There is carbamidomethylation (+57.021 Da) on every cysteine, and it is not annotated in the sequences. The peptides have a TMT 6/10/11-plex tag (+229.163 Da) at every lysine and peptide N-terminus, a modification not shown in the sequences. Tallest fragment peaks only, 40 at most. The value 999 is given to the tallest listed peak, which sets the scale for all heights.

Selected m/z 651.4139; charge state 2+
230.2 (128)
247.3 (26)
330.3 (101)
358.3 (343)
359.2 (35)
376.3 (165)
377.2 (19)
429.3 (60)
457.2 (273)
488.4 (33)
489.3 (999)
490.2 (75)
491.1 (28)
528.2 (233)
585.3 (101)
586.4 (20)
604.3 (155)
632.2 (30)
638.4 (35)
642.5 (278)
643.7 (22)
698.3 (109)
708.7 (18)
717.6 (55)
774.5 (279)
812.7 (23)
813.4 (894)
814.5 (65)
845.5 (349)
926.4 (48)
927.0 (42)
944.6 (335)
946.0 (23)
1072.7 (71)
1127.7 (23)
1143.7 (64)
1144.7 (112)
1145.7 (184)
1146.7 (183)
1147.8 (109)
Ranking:
  QVAGLDLK | high
PTMs: only the fixed ones
Precursor error: +0.9 ppm
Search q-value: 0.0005
Protein: Importin subunit beta-2 (PAPYR_4614, A0ABQ8UJC2)
Position in protein: 65-72
Protein's organism: Paratrimastix pyriformis
Measured neutral mass: 1300.813 Da
Residues the ladder does not order: none
Assigned peaks: 376.3 = y1, 489.3 = y2, 604.3 = y3, 717.6 = y4, 774.5 = y5, 845.5 = y6, 944.6 = y7, 457.2 = b2, 528.2 = b3, 585.3 = b4, 698.3 = b5, 813.4 = b6, 926.4 = b7, 330.3 = a1, 429.3 = a2, 358.3 = b1 or y1-H2O, 642.5 = precursor-H2O++, 377.2 = y1 isotope, 490.2 = y2 isotope, 814.5 = b6 isotope

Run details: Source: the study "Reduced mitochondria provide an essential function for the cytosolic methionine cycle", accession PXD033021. Origin (species): Paratrimastix pyriformis. Recorded for this sample: material: cells; tmt channels: differential centrifugation subcellular fractions (LOPIT). Digestion enzyme: trypsin. Measured on Orbitrap Fusion (CID). Expect fragment mass errors of up to 0.5 m/z.